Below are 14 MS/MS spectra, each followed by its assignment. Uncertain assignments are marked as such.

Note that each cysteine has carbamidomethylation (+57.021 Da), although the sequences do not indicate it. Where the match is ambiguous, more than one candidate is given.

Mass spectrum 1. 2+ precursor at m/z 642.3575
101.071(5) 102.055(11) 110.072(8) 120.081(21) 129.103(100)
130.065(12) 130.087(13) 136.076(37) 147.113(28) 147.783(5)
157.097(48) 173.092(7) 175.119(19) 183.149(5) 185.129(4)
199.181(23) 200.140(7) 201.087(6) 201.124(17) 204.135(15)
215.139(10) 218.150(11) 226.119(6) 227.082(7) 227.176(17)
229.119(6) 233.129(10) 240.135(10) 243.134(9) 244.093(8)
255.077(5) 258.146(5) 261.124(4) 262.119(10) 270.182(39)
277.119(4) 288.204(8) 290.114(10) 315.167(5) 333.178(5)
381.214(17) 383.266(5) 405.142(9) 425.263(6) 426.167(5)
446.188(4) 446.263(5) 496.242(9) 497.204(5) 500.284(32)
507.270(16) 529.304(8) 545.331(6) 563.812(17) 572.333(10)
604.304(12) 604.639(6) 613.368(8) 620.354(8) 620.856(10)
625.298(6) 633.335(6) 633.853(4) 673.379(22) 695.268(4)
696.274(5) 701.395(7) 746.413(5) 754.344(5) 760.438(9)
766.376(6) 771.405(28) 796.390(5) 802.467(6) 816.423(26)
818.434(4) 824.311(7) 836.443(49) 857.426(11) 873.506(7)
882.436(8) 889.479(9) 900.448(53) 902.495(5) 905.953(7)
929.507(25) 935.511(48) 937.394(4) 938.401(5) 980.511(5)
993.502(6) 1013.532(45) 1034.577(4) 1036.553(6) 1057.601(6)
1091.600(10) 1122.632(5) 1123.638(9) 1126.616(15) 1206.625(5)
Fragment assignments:
147.113,y_1
218.150,y_2
381.214,y_3
496.242,y_4
771.405,y_6
900.448,y_7
1013.532,y_8
507.270,y_8(2+)
1126.616,y_9
563.812,y_9(2+)
129.103,y_1-H2O
130.087,y_1-NH3
200.140,y_2-H2O
201.124,y_2-NH3
625.298,y_5-H2O
882.436,y_7-H2O
426.167,FDY internal
497.204,FDYA internal
102.055,E immonium
120.081,F immonium
136.076,Y immonium
Best match: [Acetyl]-ILIEKFDYAK at M+2 (high, 90%)
Chemical formula: C62H96N12O17; Cleavages seen: 8 of 9; Residues the ladder does not order: K5-F6

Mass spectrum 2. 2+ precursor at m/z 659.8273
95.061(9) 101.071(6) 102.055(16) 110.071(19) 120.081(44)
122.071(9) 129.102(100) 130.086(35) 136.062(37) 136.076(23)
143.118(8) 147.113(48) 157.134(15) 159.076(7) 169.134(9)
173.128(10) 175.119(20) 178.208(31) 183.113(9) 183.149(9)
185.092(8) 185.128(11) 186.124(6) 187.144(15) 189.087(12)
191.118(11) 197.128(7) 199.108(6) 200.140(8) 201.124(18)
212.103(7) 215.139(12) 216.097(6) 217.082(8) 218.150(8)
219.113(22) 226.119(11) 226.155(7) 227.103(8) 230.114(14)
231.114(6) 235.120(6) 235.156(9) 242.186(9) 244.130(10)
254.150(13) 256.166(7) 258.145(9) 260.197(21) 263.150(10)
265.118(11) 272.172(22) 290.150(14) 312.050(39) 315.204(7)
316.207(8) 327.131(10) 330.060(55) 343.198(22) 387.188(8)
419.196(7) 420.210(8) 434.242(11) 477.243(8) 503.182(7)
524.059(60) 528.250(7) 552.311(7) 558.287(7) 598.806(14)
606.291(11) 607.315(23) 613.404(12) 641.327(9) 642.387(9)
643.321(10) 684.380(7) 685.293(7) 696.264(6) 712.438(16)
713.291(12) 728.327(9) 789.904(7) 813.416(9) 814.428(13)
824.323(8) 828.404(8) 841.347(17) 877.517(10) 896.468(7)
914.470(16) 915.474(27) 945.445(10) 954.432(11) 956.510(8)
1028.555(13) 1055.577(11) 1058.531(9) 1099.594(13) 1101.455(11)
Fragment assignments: none made
Best match: none found

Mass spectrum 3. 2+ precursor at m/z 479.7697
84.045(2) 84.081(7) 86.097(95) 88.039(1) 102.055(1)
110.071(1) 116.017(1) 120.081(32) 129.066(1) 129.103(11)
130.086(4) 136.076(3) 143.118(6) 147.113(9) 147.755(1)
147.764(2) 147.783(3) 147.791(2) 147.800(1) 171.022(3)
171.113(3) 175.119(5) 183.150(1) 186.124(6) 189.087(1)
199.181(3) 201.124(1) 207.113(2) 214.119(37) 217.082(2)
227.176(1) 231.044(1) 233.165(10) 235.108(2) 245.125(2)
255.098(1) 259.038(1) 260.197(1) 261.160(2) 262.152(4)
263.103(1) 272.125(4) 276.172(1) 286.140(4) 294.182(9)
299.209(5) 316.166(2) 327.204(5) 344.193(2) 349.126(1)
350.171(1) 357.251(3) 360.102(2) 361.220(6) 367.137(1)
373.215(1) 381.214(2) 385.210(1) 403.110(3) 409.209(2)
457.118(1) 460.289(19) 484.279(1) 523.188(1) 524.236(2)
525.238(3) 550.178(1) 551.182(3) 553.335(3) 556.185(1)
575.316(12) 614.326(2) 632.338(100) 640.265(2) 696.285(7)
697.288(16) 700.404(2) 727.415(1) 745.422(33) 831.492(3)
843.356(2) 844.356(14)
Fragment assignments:
175.119,y_1
262.152,y_2
361.220,y_3
460.289,y_4
575.316,y_5
632.338,y_6
745.422,y_7
373.215,y_7(2+)
245.125,y_2-NH3
344.193,y_3-NH3
614.326,y_6-H2O
727.415,y_7-H2O
143.118,IG-CO internal
171.113,IG internal
199.181,LI-CO internal
227.176,LI internal
272.125,GDV internal
286.140,IGD internal
385.210,IGDV internal
86.097,L/I immonium
88.039,D immonium
Best match: [Acetyl]-GLIGDVVSR at M+1 (high, 90%)
Chemical formula: C41H72N12O14; Cleavages seen: 7 of 8; Residues the ladder does not order: G1-L2

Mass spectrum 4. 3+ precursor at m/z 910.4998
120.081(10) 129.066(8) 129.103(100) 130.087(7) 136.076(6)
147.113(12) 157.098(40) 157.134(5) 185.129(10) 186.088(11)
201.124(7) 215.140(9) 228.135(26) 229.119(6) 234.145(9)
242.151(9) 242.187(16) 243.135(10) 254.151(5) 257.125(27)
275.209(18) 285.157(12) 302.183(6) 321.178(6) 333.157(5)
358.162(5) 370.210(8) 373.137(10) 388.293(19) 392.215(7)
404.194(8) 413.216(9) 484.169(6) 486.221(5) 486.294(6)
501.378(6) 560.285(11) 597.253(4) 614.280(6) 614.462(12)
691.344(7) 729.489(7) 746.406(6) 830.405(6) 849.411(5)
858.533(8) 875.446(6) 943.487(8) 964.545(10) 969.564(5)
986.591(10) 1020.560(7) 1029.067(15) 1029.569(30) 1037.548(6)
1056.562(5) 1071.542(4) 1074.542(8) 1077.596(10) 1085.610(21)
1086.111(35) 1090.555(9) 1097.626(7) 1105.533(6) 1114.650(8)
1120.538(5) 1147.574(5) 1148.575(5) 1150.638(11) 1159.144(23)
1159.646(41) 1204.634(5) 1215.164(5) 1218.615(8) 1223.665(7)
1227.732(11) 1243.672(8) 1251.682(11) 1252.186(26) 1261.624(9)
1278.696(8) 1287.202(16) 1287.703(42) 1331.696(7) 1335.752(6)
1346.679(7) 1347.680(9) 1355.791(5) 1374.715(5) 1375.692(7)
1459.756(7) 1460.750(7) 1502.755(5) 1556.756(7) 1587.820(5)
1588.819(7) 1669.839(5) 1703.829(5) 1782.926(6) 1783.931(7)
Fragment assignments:
147.113,y_1
275.209,y_2
388.293,y_3
501.378,y_4
614.462,y_5
729.489,y_6
858.533,y_7
986.591,y_8
1114.650,y_9
1227.732,y_10
1355.791,y_11
964.545,y_16(2+)
1029.067,y_17(2+)
1085.610,y_18(2+)
1159.144,y_19(2+)
1223.665,y_20(2+)
1252.186,y_21(2+)
1287.703,y_22(2+)
1502.755,b_13
129.103,y_1-H2O
130.087,y_1-NH3
969.564,y_8-NH3
1097.626,y_9-NH3
1020.560,y_17-NH3(2+)
1150.638,y_19-NH3(2+)
1215.164,y_20-NH3(2+)
1243.672,y_21-NH3(2+)
1278.696,y_22-H2O(2+)
358.162,EDL internal
370.210,QLQ internal
373.137,QED internal
486.221,QEDL internal
120.081,F immonium
1029.569,y_17(2+) 13C
1086.111,y_18(2+) 13C
1159.646,y_19(2+) 13C
Best match: [Acetyl]-IAGQ[Deamidated]FLETSRDIQLQQEDLILKK (high, 85%)
Chemical formula: C121H201N31O40; Cleavages seen: 18 of 22; Residues the ladder does not order: T8-I12

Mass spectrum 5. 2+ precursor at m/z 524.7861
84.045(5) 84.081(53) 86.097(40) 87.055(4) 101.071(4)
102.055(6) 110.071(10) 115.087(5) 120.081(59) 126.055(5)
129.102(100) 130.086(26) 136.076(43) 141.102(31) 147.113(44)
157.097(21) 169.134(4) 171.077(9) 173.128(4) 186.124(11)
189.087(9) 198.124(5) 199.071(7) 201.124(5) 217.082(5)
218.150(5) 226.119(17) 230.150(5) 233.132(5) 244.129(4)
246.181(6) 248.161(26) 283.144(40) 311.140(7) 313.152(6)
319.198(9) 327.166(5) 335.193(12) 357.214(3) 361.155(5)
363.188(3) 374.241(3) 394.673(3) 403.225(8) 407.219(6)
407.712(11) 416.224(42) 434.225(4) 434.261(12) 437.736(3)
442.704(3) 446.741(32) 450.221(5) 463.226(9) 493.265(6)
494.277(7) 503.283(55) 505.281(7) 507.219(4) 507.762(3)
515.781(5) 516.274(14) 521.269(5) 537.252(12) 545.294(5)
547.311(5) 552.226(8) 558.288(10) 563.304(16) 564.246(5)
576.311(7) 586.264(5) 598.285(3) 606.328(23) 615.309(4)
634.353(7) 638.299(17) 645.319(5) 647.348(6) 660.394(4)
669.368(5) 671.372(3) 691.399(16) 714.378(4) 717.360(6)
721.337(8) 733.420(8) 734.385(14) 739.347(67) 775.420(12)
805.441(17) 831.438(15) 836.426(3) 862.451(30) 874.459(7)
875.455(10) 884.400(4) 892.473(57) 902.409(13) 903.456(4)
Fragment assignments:
147.113,y_1
248.161,y_2
335.193,y_3
434.261,y_4
563.304,y_5
691.399,y_6
805.441,y_7
403.225,y_7(2+)
892.473,y_8
446.741,y_8(2+)
129.102,y_1-H2O
130.086,y_1-NH3
230.150,y_2-H2O
545.294,y_5-H2O
874.459,y_8-H2O
875.455,y_8-NH3
437.736,y_8-H2O(2+)
515.781,precursor-NH3(2+)
357.214,KEV internal
84.045,E-H2O immonium
84.081,K-NH3 immonium
86.097,L/I immonium
87.055,N immonium
102.055,E immonium
516.274,precursor-NH3(2+) 13C
Best match: [Acetyl]-ISNKEVSTK at M+1 (high, 90%)
Chemical formula: C44H78N12O17; Cleavages seen: 8 of 8; Residues the ladder does not order: none

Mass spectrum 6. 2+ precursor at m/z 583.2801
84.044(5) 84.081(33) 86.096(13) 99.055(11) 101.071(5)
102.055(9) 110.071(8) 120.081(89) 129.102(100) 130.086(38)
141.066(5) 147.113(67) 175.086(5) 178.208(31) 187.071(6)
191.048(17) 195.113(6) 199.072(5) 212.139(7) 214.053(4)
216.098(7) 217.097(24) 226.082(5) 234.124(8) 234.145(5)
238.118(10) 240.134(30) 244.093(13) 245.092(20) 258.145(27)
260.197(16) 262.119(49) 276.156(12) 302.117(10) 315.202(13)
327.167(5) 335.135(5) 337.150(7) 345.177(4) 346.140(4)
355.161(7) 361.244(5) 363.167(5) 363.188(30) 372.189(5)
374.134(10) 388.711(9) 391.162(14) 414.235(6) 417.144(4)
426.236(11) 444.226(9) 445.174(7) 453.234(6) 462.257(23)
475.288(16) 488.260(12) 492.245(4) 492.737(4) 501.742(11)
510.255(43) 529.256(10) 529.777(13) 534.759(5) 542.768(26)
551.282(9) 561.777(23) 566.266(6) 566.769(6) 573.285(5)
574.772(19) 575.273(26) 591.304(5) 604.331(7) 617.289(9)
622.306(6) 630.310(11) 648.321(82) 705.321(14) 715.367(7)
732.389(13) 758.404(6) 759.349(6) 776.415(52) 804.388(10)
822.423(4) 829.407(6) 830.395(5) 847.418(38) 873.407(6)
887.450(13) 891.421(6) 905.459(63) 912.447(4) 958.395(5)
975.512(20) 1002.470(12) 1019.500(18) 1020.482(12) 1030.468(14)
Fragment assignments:
147.113,y_1
260.197,y_2
361.244,y_3
475.288,y_4
604.331,y_5
732.389,y_6
847.418,y_7
975.512,y_8
488.260,y_8(2+)
129.102,y_1-H2O
130.086,y_1-NH3
715.367,y_6-NH3
829.407,y_7-H2O
830.395,y_7-NH3
84.044,E-H2O immonium
84.081,K-NH3 immonium
86.096,L/I immonium
101.071,Q immonium
102.055,E immonium
Best match: [Acetyl]-M[Oxidation]KDQENTLK at M+1 (high, 90%)
Chemical formula: C47H81N13O19S; Cleavages seen: 8 of 8; Residues the ladder does not order: none

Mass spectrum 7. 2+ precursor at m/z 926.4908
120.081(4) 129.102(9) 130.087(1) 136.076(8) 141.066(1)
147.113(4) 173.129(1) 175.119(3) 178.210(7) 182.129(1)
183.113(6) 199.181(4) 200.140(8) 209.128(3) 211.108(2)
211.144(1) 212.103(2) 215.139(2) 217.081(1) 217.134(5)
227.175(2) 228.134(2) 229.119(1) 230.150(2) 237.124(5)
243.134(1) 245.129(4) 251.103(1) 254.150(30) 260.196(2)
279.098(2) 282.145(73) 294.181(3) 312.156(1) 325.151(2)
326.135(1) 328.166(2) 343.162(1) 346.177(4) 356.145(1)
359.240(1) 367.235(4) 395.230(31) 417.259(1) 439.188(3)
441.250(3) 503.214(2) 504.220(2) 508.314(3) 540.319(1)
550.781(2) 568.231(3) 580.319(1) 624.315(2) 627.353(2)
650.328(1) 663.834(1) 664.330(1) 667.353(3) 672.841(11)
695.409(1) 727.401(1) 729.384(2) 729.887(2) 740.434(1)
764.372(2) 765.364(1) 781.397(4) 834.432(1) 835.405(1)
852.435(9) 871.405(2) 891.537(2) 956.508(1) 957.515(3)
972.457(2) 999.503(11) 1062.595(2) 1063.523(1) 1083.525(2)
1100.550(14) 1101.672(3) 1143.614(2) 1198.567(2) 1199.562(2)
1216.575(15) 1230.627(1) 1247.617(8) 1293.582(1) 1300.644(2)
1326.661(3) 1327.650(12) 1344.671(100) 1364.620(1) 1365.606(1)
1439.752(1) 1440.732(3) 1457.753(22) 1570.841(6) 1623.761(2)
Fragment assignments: none made
Best match: no peptide assigned

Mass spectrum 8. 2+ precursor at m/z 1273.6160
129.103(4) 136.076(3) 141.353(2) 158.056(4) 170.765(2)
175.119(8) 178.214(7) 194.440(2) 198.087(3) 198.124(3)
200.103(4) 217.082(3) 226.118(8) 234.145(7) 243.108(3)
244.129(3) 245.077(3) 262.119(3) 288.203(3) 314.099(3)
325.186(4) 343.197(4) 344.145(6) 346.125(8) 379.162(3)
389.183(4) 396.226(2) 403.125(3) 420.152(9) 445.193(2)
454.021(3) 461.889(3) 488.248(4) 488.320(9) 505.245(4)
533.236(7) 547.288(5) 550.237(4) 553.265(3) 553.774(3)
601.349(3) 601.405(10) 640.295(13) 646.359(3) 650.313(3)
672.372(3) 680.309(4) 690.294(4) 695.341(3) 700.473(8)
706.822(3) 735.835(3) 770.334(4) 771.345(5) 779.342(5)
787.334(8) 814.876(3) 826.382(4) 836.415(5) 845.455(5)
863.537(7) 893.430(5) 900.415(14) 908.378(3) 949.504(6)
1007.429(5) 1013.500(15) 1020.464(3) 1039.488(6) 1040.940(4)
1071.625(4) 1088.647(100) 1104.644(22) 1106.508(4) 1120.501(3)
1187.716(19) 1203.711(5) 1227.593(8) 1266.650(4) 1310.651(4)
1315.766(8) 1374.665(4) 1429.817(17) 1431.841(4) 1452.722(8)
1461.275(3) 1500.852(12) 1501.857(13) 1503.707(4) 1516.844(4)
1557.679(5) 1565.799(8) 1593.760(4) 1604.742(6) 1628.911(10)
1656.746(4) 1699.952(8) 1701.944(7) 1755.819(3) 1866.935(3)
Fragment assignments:
175.119,y_1
288.203,y_2
488.320,y_4
601.405,y_5
700.473,y_6
863.537,y_7
1088.647,y_9
1187.716,y_10
1315.766,y_11
1429.817,y_12
1500.852,y_13
1628.911,y_14
1699.952,y_15
1071.625,y_9-NH3
325.186,QVP internal
389.183,PQY internal
488.248,VPQY internal
136.076,Y immonium
1501.857,y_13 13C
Best match: Q[Deamidated]S[Phospho]AM[Oxidation]AM[Oxidation]IAQANQVPQYVLSLLR at M+1 (moderate, 65%) / QS[Phospho]AM[Oxidation]AM[Oxidation]IAQANQVPQYVLSLLR at M+2 (very low, 25%)
Deamidation and a 13C precursor both add about 1 Da.

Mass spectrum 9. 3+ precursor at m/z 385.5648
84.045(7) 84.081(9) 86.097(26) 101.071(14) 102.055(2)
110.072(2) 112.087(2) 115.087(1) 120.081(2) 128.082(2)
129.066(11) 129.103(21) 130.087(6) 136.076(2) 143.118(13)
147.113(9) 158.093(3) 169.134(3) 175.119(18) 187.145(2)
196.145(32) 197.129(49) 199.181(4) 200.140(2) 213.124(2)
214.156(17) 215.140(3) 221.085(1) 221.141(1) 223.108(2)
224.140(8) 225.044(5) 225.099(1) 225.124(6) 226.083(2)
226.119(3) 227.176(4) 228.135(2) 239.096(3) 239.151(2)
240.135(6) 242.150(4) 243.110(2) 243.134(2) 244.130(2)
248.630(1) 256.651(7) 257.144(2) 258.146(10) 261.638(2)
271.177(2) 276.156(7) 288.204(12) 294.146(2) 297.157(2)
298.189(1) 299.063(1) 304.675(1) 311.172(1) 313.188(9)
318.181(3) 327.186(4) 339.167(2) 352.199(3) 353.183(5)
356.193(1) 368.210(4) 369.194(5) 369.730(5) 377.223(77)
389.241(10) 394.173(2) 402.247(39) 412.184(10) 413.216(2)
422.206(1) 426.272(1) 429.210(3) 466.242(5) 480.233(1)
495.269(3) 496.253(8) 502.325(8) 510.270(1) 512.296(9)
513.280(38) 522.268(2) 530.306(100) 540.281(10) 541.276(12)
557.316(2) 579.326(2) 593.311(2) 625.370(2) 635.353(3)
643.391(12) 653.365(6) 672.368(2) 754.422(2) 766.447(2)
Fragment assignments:
175.119,y_1
288.204,y_2
402.247,y_3
530.306,y_4
643.391,y_5
242.150,b_2
512.296,b_4
256.651,b_4(2+)
377.223,b_6(2+)
158.093,y_1-NH3
271.177,y_2-NH3
513.280,y_4-NH3
257.144,y_4-NH3(2+)
224.140,b_2-H2O
225.124,b_2-NH3
495.269,b_4-NH3
143.118,a_1
214.156,a_2
200.140,NI-CO internal
228.135,NI internal
243.110,QN internal
356.193,NIQ internal
84.045,Q-NH3 immonium
84.081,K-NH3 immonium
86.097,L/I immonium
101.071,Q immonium
112.087,R-NH3 immonium
Best match: [Acetyl]-KARNIQNIR (very high, 99%)
Chemical formula: C48H87N19O14; Cleavages seen: 6 of 8; Residues the ladder does not order: K1-A2, R3-N4

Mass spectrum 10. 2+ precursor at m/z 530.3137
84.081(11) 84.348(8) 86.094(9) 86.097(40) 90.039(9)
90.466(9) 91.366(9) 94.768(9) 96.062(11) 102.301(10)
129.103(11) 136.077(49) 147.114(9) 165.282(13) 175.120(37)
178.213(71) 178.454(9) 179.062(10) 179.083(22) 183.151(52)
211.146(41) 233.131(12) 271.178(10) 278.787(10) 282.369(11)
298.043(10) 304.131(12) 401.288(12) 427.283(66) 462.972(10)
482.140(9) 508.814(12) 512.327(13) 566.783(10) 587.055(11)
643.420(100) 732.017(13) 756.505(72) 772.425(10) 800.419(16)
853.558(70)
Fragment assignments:
175.120,y_1
401.288,y_3
643.420,y_5
756.505,y_6
853.558,y_7
427.283,y_7(2+)
271.178,y_2-NH3
512.327,y_4-H2O
183.151,PL-CO internal
211.146,PL internal
86.097,L/I immonium
136.077,Y immonium
Best match: [Acetyl]-YPLLEIIR at M+1 (high, 90%)
Chemical formula: C51H83N11O13; Cleavages seen: 5 of 7; Residues the ladder does not order: L4-E5

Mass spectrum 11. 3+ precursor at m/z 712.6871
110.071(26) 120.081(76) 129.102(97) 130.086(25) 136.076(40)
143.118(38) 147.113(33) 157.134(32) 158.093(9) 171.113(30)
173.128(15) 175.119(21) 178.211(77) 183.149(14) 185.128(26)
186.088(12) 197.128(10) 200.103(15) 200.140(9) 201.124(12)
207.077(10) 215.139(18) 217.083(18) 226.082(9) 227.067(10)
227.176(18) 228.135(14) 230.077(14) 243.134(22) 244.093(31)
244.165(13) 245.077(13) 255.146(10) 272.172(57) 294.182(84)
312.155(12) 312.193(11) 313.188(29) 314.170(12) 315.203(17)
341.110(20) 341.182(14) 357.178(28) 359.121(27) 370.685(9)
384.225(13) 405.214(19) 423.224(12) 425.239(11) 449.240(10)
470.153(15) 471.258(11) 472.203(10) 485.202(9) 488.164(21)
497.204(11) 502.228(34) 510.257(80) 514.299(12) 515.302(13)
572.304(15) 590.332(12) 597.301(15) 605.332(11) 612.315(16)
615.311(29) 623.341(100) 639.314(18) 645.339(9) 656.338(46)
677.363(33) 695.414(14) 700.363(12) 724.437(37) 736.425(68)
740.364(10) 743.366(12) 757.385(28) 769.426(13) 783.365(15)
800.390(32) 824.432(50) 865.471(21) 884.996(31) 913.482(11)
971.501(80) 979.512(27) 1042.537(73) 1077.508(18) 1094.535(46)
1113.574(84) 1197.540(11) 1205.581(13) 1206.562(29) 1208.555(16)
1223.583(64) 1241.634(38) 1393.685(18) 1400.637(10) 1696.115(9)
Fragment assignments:
147.113,y_1
294.182,y_2
423.224,y_3
510.257,y_4
623.341,y_5
736.425,y_6
865.471,y_7
979.512,y_8
1094.535,y_9
1223.583,y_10
1393.685,y_12
502.228,b_4
615.311,b_5
743.366,b_6
800.390,b_7
913.482,b_8
1400.637,b_12
129.102,y_1-H2O
130.086,y_1-NH3
405.214,y_3-H2O
605.332,y_5-H2O
1077.508,y_9-NH3
1205.581,y_10-H2O
1206.562,y_10-NH3
597.301,b_5-H2O
783.365,b_7-NH3
244.165,a_2
341.110,EDN-H2O internal
357.178,DLQ internal
359.121,EDN internal
472.203,N[Deamidated]DLQ internal
488.164,EDNE internal
120.081,F immonium
Best match: [Acetyl]-TKN[Deamidated]DLQGIEDNEILSEFK (high, 90%)
Chemical formula: C92H146N22O36; Cleavages seen: 14 of 17; Residues the ladder does not order: T1-D4

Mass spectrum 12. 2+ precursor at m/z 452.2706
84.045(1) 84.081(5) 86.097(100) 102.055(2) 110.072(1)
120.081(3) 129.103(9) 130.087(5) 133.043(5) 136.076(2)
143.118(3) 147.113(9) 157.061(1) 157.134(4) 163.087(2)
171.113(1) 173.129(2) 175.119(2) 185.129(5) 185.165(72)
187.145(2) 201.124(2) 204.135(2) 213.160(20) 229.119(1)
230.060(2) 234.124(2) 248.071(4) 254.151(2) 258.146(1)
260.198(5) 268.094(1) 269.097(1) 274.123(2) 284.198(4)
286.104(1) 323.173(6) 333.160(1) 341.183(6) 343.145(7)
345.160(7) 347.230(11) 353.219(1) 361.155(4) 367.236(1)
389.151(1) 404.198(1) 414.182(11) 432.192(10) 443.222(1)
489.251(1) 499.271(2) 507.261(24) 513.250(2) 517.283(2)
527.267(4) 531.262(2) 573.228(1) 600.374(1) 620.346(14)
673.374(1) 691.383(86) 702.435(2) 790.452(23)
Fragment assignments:
147.113,y_1
260.198,y_2
347.230,y_3
507.261,y_4
620.346,y_5
691.383,y_6
790.452,y_7
213.160,b_2
284.198,b_3
129.103,y_1-H2O
130.087,y_1-NH3
489.251,y_4-H2O
673.374,y_6-H2O
185.165,a_2
143.118,VA-CO internal
157.134,AI-CO internal
171.113,VA internal
173.129,SI-CO internal
185.129,AI internal
201.124,SI internal
230.060,CS-H2O internal
248.071,CS internal
274.123,IC internal
343.145,ICS-H2O internal
345.160,AIC internal
361.155,ICS internal
432.192,AICS internal
84.081,K-NH3 immonium
86.097,L/I immonium
133.043,C(cam) immonium
Best match: IVAICSIK (very high, 99%)
Chemical formula: C40H74N10O11S; Cleavages seen: 7 of 7; Residues the ladder does not order: none

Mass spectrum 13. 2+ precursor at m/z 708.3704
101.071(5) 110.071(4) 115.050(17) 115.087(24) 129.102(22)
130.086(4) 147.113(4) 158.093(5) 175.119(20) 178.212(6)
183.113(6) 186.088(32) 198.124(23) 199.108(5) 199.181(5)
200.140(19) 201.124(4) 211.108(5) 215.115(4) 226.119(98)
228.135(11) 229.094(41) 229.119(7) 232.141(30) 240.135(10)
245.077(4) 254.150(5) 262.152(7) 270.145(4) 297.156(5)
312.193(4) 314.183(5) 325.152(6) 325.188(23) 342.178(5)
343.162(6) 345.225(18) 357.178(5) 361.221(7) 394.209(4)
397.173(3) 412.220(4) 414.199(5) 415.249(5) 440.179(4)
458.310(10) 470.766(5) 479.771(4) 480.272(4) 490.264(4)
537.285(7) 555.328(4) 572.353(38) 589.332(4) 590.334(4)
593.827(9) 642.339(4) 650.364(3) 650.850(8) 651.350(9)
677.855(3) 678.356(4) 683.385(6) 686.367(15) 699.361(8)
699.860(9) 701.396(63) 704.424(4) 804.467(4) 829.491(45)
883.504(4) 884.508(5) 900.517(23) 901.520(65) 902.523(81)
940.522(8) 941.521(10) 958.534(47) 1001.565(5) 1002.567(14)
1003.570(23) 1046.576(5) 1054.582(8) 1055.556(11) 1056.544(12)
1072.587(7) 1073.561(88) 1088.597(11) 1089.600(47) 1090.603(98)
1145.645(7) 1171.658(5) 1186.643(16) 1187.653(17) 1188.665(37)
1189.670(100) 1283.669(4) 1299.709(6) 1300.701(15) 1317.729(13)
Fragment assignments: none made
Best match: none found

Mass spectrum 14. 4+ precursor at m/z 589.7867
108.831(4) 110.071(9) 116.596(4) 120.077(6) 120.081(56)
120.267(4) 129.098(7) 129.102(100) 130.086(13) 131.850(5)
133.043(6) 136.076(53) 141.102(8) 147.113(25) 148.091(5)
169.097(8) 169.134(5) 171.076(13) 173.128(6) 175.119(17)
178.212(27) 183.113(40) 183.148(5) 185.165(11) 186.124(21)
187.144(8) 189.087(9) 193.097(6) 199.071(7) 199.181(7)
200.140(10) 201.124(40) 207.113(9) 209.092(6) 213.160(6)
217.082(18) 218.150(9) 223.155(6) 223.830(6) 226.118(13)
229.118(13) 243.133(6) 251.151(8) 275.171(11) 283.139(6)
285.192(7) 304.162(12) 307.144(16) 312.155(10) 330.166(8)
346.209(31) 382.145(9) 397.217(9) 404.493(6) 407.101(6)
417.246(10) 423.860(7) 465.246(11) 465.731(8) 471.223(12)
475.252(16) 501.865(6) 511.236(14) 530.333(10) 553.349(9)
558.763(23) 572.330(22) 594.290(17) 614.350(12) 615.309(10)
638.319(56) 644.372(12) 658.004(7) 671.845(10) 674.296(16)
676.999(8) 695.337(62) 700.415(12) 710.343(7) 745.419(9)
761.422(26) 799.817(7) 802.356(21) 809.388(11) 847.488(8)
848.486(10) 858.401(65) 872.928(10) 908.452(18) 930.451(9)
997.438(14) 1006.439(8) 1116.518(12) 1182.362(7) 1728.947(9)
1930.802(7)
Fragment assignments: none made
Best match: unknown

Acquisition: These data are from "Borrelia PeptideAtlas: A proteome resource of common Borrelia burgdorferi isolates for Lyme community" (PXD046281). The sample was prepared from Borreliella burgdorferi. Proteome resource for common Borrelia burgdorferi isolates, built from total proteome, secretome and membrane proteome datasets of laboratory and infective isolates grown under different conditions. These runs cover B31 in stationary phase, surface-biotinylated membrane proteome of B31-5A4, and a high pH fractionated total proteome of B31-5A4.